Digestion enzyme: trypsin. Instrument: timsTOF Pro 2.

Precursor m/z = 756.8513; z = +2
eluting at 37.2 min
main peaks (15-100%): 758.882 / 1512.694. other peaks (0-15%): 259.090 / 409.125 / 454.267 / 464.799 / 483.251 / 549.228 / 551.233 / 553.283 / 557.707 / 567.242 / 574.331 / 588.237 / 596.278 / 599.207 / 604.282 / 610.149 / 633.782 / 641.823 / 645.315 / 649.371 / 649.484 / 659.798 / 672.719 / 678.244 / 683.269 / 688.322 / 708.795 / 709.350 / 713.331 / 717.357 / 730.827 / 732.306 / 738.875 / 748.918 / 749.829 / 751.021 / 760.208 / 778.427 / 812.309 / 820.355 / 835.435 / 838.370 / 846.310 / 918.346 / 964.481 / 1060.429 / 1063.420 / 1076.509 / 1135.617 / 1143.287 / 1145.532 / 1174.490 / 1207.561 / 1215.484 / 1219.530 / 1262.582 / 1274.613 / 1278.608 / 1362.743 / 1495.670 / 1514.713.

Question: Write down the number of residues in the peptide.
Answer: The peptide has 13 residues.

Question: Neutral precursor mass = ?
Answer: (m/z − 1.00728) × 2 = 1511.688 Da.

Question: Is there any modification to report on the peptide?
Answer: Negative.

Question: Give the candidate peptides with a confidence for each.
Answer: {"SFANEEGEAQKFR": "99%"}

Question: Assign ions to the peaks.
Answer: 1512.694 [parent], 1278.608 [y(11)], 835.435 [y(7)], 964.481 [y(8)], 1207.561 [y(10)], 1076.509 [y(9)-NH3], 778.427 [y(6)], 604.282 [y(10) 2+], 649.371 [y(5)], 713.331 [y(12) 2+], 1063.420 [b(10)], 549.228 [b(5)], 596.278 [b(11) 2+], 846.310 [b(8)-H2O], 1174.490 [b(11)-NH3], 918.346 [b(9)-NH3]

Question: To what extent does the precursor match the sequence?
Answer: By calculation the m/z is 756.8575, which means an error of -8.2 ppm.

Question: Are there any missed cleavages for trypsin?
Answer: 1: after K11.

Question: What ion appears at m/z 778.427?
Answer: Peak at m/z 778.427, assigned y(6): the last 6 residues (EAQKFR), charge 1+.

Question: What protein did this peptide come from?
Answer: Antigen peptide transporter 1 (TAP1, Q03518), residues 379 to 391.